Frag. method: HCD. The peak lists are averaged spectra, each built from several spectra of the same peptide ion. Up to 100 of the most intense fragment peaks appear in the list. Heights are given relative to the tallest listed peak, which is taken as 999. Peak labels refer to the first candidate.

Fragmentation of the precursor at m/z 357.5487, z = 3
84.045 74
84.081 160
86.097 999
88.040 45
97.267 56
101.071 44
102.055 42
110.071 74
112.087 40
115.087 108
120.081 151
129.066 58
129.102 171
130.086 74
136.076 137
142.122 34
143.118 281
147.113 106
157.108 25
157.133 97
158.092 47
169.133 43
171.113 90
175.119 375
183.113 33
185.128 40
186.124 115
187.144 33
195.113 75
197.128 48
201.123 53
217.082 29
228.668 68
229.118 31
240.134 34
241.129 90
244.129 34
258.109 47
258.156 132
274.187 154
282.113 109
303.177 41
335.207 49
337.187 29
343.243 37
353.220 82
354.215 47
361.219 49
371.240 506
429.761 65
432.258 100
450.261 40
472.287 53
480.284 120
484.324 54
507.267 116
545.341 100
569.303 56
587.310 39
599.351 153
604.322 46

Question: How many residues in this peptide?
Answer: 9 amino acid residues.

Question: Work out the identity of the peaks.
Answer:
mz,ion
175.12,y1
274.19,y2
472.29,y4
587.31,y5
258.16,b2
371.24,b3
186.12,b3^2
484.32,b4
599.35,b5
157.11,y1-H2O
158.09,y1-NH3
569.30,y5-H2O
241.13,b2-NH3
354.22,b3-NH3
343.24,a3
169.13,internal PV-CO
197.13,internal PV
201.12,internal ID-CO
217.08,internal DT
229.12,internal ID
86.10,imm L/I
88.04,imm D
112.09,imm R-NH3

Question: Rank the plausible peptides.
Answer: TRLIDTPVR, very high, 99%